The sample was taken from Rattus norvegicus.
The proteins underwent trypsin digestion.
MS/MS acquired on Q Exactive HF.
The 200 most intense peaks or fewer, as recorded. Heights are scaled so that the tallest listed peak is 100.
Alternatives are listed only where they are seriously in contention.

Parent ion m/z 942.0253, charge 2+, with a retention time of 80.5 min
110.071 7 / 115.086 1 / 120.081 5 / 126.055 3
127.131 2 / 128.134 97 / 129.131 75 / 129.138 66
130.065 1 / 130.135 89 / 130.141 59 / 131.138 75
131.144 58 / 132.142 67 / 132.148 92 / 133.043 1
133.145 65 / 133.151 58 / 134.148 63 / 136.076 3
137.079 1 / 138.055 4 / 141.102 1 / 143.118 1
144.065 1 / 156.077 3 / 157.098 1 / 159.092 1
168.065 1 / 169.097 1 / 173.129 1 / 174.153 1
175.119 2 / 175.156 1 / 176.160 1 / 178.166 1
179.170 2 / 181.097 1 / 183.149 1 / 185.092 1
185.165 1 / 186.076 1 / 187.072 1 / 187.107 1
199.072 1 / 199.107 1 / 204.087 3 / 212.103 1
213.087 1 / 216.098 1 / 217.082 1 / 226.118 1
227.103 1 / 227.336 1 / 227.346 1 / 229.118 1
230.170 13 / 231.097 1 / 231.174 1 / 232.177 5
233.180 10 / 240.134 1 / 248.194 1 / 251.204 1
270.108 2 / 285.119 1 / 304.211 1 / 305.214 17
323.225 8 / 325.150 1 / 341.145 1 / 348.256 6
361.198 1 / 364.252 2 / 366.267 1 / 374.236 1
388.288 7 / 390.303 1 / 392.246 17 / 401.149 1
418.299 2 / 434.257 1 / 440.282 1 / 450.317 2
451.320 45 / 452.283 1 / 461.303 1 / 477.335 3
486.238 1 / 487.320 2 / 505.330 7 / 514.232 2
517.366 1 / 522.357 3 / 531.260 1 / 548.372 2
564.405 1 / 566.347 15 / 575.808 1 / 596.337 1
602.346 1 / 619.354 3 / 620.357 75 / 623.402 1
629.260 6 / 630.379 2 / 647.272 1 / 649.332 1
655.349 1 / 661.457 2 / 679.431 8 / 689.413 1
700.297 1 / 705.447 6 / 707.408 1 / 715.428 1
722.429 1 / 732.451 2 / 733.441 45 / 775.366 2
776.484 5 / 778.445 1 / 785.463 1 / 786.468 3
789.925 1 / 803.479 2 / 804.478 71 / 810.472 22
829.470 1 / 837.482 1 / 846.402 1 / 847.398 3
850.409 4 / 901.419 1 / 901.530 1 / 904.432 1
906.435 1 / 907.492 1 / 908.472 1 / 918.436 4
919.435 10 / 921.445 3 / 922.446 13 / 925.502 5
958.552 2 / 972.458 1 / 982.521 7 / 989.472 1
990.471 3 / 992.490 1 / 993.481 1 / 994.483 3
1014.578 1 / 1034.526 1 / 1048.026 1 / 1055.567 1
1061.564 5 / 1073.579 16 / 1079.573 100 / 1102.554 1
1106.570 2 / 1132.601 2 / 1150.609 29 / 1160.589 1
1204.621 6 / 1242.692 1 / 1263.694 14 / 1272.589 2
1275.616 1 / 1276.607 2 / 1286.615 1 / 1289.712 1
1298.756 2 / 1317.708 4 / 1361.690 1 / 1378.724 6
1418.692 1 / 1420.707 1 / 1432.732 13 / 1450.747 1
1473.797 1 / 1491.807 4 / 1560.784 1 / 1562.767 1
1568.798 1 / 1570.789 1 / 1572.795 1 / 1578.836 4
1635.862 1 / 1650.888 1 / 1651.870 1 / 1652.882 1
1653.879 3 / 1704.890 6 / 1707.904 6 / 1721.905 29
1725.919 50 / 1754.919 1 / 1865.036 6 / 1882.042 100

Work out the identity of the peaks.
451.320 [y1], 566.347 [y2], 679.431 [y3], 810.472 [y4], 925.502 [y5], 982.521 [y6], 1079.573 [y7], 1150.609 [y8], 575.808 [y8(2+)], 1263.694 [y9], 1378.724 [y10], 1491.807 [y11], 392.246 [b1], 505.330 [b2], 620.357 [b3], 733.441 [b4], 804.478 [b5], 901.530 [b6], 958.552 [b7], 1073.579 [b8], 1204.621 [b9], 1317.708 [b10], 1432.732 [b11], 907.492 [y5-H2O], 908.472 [y5-NH3], 1061.564 [y7-H2O], 1132.601 [y8-H2O], 1361.690 [y10-NH3], 1473.797 [y11-H2O], 487.320 [b2-H2O], 602.346 [b3-H2O], 715.428 [b4-H2O], 786.468 [b5-H2O], 1055.567 [b8-H2O], 364.252 [a1], 477.335 [a2], 705.447 [a4], 776.484 [a5], 1289.712 [a10], 141.102 [internal AP-CO], 169.097 [internal AP], 226.118 [internal APG], 229.118 [internal LD], 270.108 [internal PGD], 341.145 [internal APGD], 401.149 [internal PGDM], 514.232 [internal PGDML], 629.260 [internal PGDMLD], 305.214 [cleaved tag], 127.131 [tag reporter], 128.134 [tag reporter], 129.131 [tag reporter], 129.138 [tag reporter], 130.135 [tag reporter], 130.141 [tag reporter], 131.138 [tag reporter], 131.144 [tag reporter], 132.142 [tag reporter], 132.148 [tag reporter], 133.145 [tag reporter], 133.151 [tag reporter], 134.148 [tag reporter]

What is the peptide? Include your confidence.
[TMTpro]-SLDIAPGDMLDK[TMTpro]
Confidence: 99%

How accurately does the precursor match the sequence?
From the calculated m/z, 942.0256, an error of -0.3 ppm follows.

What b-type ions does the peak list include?
b1, b2, b3, b4, b5, b6, b7, b8, b9, b10 and b11.

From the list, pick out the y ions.
y1, y2, y3, y4, y5, y6, y7, y8, y9, y10 and y11.

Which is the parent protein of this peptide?
tRNA N6-adenosine threonylcarbamoyltransferase, mitochondrial (Osgepl1, Q4V7F3), residues 192 to 203.